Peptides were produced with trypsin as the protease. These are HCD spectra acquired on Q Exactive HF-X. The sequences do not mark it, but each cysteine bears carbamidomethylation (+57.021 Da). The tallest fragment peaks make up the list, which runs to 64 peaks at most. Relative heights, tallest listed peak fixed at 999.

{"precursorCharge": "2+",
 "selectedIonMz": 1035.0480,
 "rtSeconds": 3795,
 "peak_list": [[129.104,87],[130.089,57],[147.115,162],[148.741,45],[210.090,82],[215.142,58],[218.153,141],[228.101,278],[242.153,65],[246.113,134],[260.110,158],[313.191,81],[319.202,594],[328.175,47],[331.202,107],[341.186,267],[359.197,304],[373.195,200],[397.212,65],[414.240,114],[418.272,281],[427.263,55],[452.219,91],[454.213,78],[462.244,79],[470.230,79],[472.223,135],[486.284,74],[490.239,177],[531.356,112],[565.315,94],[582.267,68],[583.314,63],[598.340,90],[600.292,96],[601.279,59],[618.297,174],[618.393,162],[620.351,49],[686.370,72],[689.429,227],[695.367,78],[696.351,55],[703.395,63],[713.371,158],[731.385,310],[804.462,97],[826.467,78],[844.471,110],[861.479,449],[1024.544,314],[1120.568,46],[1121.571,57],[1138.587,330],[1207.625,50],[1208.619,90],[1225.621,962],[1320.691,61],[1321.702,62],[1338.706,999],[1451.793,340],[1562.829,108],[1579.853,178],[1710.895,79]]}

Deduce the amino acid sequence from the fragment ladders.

A neutral mass of 2068.081 Da follows from the precursor at m/z 1035.0480 with charge 2+.

The y-ion series, read from the C-terminus, with a start of 19.018 (water plus a proton):
y1 147.115: +128.097 = K
y2 218.153: +71.038 = A
y3 319.202: +101.049 = T
y4 418.272: +99.070 = V
y5 531.356: +113.084 = L/I
y6 618.393: +87.037 = S
y7 689.429: +71.036 = A
y8 804.462: +115.033 = D
y9 861.479: +57.017 = G
y10 1024.544: +163.065 = Y
y11 1138.587: +114.043 = N
y12 1225.621: +87.034 = S
y13 1338.706: +113.085 = L/I
y14 1451.793: +113.087 = L/I
y15 1579.853: +128.060 = Q
y16 1710.895: +131.042 = M
The last y ion falls 358.19 short of MH+, which corresponds to an unresolved gap

In the b series, reading runs from the N-terminus and begins at a proton (1.007):
b ion 246.113: +245.106 = an unresolved gap
b ion 359.197: +113.084 = L/I
b ion 490.239: +131.042 = M
b ion 618.297: +128.058 = Q
b ion 731.385: +113.088 = L/I
b ion 844.471: +113.086 = L/I
b ion 1208.619: +364.148 = an unresolved gap

Together the steps give [245.106 Da]LMQLLSNYGDASLVTAK, with each open stretch written as its mass. Leu and Ile weigh the same, so both are written L.

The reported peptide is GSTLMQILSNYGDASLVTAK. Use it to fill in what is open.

245.106: GST, 245.101 by calculation
Total: 2068.051 Da calculated, 2068.081 Da from the precursor.

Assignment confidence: 99%
Peak assignments: 129.104 is y1-H2O | 130.089 is y1-NH3 | 147.115 is y1 | 215.142 is internal TL | 218.153 is y2 | 228.101 is b3-H2O | 242.153 is internal QI | 246.113 is b3 | 260.110 is internal MQ | 319.202 is y3 | 331.202 is a4 | 341.186 is b4-H2O | 359.197 is b4 | 373.195 is internal LMQ | 418.272 is y4 | 462.244 is a5 | 472.223 is b5-H2O | 486.284 is internal LMQI | 490.239 is b5 | 531.356 is y5 | 600.292 is b6-H2O | 618.297 is b6 | 618.393 is y6 | 689.429 is y7 | 713.371 is b7-H2O | 731.385 is b7 | 804.462 is y8 | 826.467 is b8-H2O | 844.471 is b8 | 861.479 is y9 | 1024.544 is y10 | 1120.568 is y11-H2O | 1121.571 is y11-NH3 | 1138.587 is y11 | 1208.619 is b11 | 1225.621 is y12 | 1320.691 is y13-H2O | 1321.702 is y13-H2O iso1 | 1338.706 is y13 | 1451.793 is y14 | 1562.829 is y15-NH3 | 1579.853 is y15 | 1710.895 is y16